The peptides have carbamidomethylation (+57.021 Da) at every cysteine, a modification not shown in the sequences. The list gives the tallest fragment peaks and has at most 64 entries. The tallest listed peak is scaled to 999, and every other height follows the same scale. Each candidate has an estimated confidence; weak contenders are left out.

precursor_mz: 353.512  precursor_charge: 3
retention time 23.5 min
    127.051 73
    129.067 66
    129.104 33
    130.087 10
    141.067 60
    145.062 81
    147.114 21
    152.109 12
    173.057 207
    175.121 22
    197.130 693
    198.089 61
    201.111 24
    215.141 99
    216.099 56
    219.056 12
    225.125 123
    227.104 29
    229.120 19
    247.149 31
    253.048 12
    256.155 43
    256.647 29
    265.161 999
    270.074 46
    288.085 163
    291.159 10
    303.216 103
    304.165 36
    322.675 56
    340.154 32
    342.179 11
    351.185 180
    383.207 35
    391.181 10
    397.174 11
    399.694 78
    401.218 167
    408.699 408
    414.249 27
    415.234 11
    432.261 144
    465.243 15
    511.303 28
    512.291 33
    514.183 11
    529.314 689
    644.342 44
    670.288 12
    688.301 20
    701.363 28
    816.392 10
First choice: ELDGDPERK - 0.99
Modified residues: none
Chemical formula: C43H71N13O18
Calculated monoisotopic mass: 1057.5040 Da
Bonds covered: 8 of 8
Species: Homo sapiens
Precursor neutral mass: 1057.514 Da
Order not shown by the fragments: none
Peaks accounted for: 147.114 y1 | 303.216 y2 | 152.109 y2(2+) | 432.261 y3 | 529.314 y4 | 265.161 y4(2+) | 644.342 y5 | 322.675 y5(2+) | 701.363 y6 | 351.185 y6(2+) | 816.392 y7 | 408.699 y7(2+) | 465.243 y8(2+) | 129.104 y1-18 | 130.087 y1-17 | 414.249 y3-18 | 415.234 y3-17 | 511.303 y4-18 | 512.291 y4-17 | 256.155 y4-18(2+) | 256.647 y4-17(2+) | 342.179 y6-18(2+) | 399.694 y7-18(2+) | 225.125 b2-18 | 340.154 b3-18 | 397.174 b4-18 | 215.141 a2 | 145.062 internal DG-28 | 173.057 internal DG | 227.104 internal PE | 229.120 internal LD | 288.085 internal DGD | 383.207 internal PER

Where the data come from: The sample analysed here came from Homo sapiens. Fragmentation technique: HCD.